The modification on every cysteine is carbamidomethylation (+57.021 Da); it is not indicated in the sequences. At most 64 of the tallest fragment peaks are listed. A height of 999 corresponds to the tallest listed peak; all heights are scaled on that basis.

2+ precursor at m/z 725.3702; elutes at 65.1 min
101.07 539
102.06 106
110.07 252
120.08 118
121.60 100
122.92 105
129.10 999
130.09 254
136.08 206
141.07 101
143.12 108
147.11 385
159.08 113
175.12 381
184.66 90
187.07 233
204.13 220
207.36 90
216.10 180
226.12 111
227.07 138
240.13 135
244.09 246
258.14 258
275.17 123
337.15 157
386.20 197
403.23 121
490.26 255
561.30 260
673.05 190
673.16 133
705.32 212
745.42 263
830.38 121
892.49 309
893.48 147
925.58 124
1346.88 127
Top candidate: ADQDKFALASQQK
Probability: 99%
Modifications: none
Chemical formula: C62H100N18O22
Monoisotopic mass: 1448.7260 Da
Precursor mass error: -0.1 ppm
Intensity explained: 57%
Backbone bonds with an ion: 8 of 12
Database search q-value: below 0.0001
From protein: Beta-ketoadipyl-CoA thiolase (pcaF, A0ABR4RCN1)
Protein's organism: Bordetella bronchiseptica
Order taken from the database: A1-D2, Q3-K5, A7-L8
Assigned peaks:
101.07 539 imm(Q)
102.06 106 unassigned
110.07 252 unassigned
120.08 118 imm(F)
121.60 100 unassigned
122.92 105 unassigned
129.10 999 y1-H2O
130.09 254 y1-NH3
136.08 206 unassigned
141.07 101 unassigned
143.12 108 unassigned
147.11 385 y1
159.08 113 a2
175.12 381 unassigned
184.66 90 unassigned
187.07 233 b2
204.13 220 unassigned
207.36 90 unassigned
216.10 180 unassigned
226.12 111 unassigned
227.07 138 unassigned
240.13 135 unassigned
244.09 246 unassigned
258.14 258 y2-NH3
275.17 123 y2
337.15 157 unassigned
386.20 197 y3-NH3
403.23 121 y3
490.26 255 y4
561.30 260 y5
673.05 190 unassigned
673.16 133 unassigned
705.32 212 b6
745.42 263 y7
830.38 121 unassigned
892.49 309 y8
893.48 147 unassigned
925.58 124 unassigned
1346.88 127 unassigned

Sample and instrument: Species sampled: Bordetella bronchiseptica. Experimental condition: material: cells; medium: Stainer-Scholte medium. Digestion protease: trypsin. Instrument for these spectra: Q Exactive.